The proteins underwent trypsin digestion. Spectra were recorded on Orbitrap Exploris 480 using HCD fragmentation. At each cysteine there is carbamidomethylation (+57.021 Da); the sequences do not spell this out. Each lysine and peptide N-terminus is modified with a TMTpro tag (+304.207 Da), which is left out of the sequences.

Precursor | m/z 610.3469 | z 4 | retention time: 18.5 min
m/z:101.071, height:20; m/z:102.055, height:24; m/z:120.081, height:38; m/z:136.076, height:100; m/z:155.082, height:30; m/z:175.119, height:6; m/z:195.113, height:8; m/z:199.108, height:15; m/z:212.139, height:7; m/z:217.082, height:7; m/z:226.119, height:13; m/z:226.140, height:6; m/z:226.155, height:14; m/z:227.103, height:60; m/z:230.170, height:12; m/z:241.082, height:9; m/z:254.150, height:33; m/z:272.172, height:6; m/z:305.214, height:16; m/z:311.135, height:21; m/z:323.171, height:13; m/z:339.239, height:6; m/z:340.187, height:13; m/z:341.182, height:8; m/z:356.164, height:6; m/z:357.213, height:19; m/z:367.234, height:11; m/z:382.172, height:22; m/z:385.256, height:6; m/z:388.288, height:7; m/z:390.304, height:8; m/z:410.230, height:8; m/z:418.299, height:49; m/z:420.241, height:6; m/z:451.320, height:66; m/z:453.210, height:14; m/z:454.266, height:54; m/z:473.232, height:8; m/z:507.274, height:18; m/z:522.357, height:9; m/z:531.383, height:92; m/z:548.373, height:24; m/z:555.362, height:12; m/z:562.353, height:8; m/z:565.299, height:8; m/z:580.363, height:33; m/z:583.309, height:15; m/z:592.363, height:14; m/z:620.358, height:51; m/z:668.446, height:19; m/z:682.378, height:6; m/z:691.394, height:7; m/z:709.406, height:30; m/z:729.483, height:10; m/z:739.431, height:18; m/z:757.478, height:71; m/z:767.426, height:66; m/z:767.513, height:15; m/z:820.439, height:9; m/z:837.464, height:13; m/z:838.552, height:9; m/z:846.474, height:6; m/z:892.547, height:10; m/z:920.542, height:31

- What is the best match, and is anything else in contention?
  LLPEYPGVLSEVQEEK, 99%

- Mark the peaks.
  101.071 immonium Q; 102.055 immonium E; 136.076 immonium Y; 254.150 int PGV; 305.214 intact tag; 340.187 int LPE; 357.213 int GVLS; 367.234 int PGVL; 390.304 a1; 410.230 y4-18^2; 418.299 b1; 451.320 y1; 454.266 int PGVLS; 531.383 b2; 562.353 y2-18; 580.363 y2; 583.309 int PGVLSE; 691.394 y3-18; 709.406 y3; 729.483 a4; 757.478 b4; 820.439 y4-17; 837.464 y4; 892.547 a5; 920.542 b5